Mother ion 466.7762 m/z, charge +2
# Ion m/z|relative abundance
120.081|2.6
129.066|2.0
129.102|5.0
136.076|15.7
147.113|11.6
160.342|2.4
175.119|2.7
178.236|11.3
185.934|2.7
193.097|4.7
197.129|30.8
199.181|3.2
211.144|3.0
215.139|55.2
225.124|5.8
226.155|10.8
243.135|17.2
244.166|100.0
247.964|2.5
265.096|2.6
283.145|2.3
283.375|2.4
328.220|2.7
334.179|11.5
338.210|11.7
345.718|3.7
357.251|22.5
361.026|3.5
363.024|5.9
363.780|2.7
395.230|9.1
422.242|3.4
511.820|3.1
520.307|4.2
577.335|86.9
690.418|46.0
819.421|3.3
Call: ELLGYLPK
Certainty: 0.99
Elemental formula: C45H73N9O12
Theoretical neutral mass: 931.5379 Da
Precursor mass error: -0.0 ppm
Backbone bonds with an ion: 6 of 7
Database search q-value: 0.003
Protein's organism: Trichoplusia ni
Observed mass: 931.538 Da
Marked peaks: [(129.102, "y1-H2O"), (136.076, "Imm-Y"), (147.113, "y1"), (211.144, "int(LP)"), (215.139, "a2"), (225.124, "b2-H2O"), (226.155, "y2-H2O"), (243.135, "b2"), (244.166, "y2"), (328.220, "a3"), (334.179, "int(LGY)"), (338.210, "b3-H2O"), (345.718, "y6(2+)"), (357.251, "y3"), (395.230, "b4-H2O"), (520.307, "y4"), (577.335, "y5"), (690.418, "y6")]

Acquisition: Species in the dataset: Spodoptera frugiperda and Trichoplusia ni. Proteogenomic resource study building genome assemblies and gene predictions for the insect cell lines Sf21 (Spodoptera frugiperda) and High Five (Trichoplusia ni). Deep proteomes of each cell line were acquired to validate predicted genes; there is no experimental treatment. Digestion: trypsin. Multiply charged fragments may be listed at their singly charged m/z, since the data were charge-deconvoluted.